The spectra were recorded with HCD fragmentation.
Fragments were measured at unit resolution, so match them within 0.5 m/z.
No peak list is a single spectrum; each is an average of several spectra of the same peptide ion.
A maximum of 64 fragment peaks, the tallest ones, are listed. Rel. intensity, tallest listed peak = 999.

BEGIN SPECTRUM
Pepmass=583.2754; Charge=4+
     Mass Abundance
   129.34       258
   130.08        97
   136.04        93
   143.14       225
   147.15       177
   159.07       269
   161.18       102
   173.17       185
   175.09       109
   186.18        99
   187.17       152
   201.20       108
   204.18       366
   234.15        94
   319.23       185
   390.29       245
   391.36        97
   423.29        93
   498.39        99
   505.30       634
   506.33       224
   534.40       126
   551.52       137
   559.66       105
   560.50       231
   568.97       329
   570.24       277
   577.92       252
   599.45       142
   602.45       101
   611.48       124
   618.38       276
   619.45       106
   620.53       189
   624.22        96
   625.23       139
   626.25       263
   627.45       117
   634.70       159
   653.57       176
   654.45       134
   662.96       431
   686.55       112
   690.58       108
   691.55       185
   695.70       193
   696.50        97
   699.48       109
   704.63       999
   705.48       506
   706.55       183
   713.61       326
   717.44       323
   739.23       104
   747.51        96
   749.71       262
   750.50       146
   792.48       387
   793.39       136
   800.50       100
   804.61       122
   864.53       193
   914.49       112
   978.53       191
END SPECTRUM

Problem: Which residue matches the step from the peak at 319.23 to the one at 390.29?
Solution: The separation is 71.06, consistent with alanine (A) at residue mass 71.04.

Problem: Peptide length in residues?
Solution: The peptide has 22 residues.

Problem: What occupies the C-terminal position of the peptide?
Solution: Lysine, K.

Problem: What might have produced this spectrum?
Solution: FGWSNHNHSSIGTISSIDADGK
Conf.: 0.99
Not ruled out: none in contention

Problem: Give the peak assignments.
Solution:
ion	m/z
y1	147.15
W immonium	159.07
y2-H2O	186.18
b2-H2O or y2-NH3	187.17
y2	204.18
y3	319.23
y4	390.29
y5	505.30
y5 iso1	506.33
b9++	534.40
b10++	577.92
y6	618.38
y6 iso1	619.45
b11++	634.70
b12++	662.96
b13-H2O++	704.63
b13++	713.61
y8	792.48
y8 iso1	793.39
b15-H2O++	804.61

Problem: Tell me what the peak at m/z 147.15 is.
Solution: The identity of the m/z 147.15 peak is y1: the last residue (K), charge 1+.

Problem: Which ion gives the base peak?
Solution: It is b13-H2O++ at m/z 704.63: the first 13 residues (FGWSNHNHSSIGT), charge 2+ after loss of water.

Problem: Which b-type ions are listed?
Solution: b9, b10, b11, b12 and b13.

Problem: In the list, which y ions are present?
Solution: y1, y2, y3, y4, y5, y6 and y8.